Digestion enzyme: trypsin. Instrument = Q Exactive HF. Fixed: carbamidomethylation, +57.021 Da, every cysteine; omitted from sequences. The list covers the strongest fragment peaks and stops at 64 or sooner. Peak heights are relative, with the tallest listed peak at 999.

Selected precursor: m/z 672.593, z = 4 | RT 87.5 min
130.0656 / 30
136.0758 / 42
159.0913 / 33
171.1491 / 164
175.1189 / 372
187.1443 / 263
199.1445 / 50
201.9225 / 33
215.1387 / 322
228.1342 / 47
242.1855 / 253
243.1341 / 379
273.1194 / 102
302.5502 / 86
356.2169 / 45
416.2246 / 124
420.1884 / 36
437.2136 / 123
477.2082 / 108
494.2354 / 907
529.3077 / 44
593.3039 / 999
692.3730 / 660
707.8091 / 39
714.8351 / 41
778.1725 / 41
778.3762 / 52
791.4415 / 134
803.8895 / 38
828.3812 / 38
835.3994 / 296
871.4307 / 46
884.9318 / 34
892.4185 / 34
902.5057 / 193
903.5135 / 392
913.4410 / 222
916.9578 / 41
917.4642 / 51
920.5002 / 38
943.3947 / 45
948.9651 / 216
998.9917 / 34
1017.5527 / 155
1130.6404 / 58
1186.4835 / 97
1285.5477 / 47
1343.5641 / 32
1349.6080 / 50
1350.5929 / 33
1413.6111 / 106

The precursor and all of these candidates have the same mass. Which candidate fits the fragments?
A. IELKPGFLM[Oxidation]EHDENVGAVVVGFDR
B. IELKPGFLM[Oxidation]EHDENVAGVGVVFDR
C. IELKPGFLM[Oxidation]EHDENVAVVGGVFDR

Candidate A, IELKPGFLM[Oxidation]EHDENVGAVVVGFDR.

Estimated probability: 0.98
What each peak is: 171.1491 (internal VV-CO), 175.1189 (y1), 199.1445 (internal VV), 215.1387 (a2), 228.1342 (internal VGA), 242.1855 (internal LK), 243.1341 (b2), 273.1194 (y2-NH3), 356.2169 (b3), 420.1884 (y3-NH3), 437.2136 (y3), 477.2082 (y4-NH3), 494.2354 (y4), 593.3039 (y5), 692.3730 (y6), 778.3762 (b13++), 791.4415 (y7), 835.3994 (b14++), 884.9318 (b15++), 913.4410 (b16++), 948.9651 (b17++)